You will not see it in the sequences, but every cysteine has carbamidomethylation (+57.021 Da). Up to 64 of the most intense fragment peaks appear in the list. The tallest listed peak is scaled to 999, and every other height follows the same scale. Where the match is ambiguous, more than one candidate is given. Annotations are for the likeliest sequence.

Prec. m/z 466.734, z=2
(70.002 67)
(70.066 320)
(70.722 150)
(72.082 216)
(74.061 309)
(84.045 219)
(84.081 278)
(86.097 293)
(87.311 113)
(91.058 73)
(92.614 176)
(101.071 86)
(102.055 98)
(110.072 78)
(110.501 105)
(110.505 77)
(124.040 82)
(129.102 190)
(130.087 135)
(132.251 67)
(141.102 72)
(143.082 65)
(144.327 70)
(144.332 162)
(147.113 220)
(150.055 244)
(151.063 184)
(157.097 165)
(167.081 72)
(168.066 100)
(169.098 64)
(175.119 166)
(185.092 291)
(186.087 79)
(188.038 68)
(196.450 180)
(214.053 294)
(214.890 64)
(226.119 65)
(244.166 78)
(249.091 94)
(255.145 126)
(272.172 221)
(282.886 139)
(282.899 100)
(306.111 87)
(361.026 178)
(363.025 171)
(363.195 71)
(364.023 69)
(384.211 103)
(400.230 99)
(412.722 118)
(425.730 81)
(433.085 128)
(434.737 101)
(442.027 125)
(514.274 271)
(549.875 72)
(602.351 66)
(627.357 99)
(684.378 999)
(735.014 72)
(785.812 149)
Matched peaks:
70.066 imm(P)
74.061 a1
84.045 imm(Q-NH3)
86.097 imm(L/I)
101.071 imm(Q)
175.119 y1
185.092 b2-CH4SO
249.091 b2
255.145 y2-NH3
272.172 y2
306.111 b3
400.230 y3
434.737 precursor-CH4SO++
514.274 y4
627.357 y5
684.378 y6
Candidates, best first: {"TM[+15.9949]GLNQPR": "99%"}
Mods: oxidation on M2
Matched intensity: 39%
Precursor neutral mass: 931.453 Da
Residues whose order the peaks leave open: T1-M2

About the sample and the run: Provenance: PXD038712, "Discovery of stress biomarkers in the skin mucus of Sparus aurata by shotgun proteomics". In terms of species, the sample is from Sparus aurata. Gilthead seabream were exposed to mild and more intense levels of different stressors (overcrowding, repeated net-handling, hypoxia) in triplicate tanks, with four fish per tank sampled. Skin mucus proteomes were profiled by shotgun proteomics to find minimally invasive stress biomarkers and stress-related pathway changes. Sample conditions: material: skin mucus; treatment: repeated net-handling. Proteins were proteolysed with trypsin. The spectra were recorded on Q Exactive.